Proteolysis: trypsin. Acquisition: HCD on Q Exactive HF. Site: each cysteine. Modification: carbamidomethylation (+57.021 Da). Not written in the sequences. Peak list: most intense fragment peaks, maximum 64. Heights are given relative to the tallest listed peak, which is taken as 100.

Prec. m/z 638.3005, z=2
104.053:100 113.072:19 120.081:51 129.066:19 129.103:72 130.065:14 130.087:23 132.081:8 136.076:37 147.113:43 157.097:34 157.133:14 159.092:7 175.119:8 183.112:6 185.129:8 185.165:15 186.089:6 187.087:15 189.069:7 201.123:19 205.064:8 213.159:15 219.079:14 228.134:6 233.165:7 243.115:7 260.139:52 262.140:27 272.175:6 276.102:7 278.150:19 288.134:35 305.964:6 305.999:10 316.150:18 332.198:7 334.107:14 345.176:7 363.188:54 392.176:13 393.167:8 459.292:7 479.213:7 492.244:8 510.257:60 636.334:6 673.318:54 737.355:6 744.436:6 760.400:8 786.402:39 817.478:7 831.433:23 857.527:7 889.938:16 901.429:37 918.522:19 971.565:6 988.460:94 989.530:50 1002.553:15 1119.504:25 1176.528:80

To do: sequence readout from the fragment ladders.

The precursor's neutral mass is 1274.586 Da, given m/z 638.3005 and charge 2+.

The y ions, taken from the C-terminus, build up from water plus a proton (19.018):
y1 147.113: +128.095 = K
y2 262.140: +115.027 = D
y3 363.188: +101.048 = T
y4 510.257: +147.069 = F
y5 673.318: +163.061 = Y
y6 786.402: +113.084 = L/I
y7 901.429: +115.027 = D
y8 988.460: +87.031 = S
y9 1119.504: +131.044 = M
y10 1176.528: +57.024 = G
Last y ion to MH+: 99.07 = V

For the matched peptide, VGMSDLYFTDK, the calculated mass is 1274.585 Da. Note that the steps do not separate L from I.

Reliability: 99%
Labelled peaks: 147.113: y1; 262.140: y2; 363.188: y3; 510.257: y4; 673.318: y5; 786.402: y6; 901.429: y7; 988.460: y8; 1119.504: y9; 1176.528: y10; 157.097: b2; 130.087: y1-NH3; 345.176: y3-H2O; 492.244: y4-H2O; 129.103: a2; 189.069: int. GM; 219.079: int. MS; 276.102: int. GMS; 316.150: int. SDL; 334.107: int. MSD; 479.213: int. SDLY; 104.053: Imm-M; 120.081: Imm-F; 136.076: Imm-Y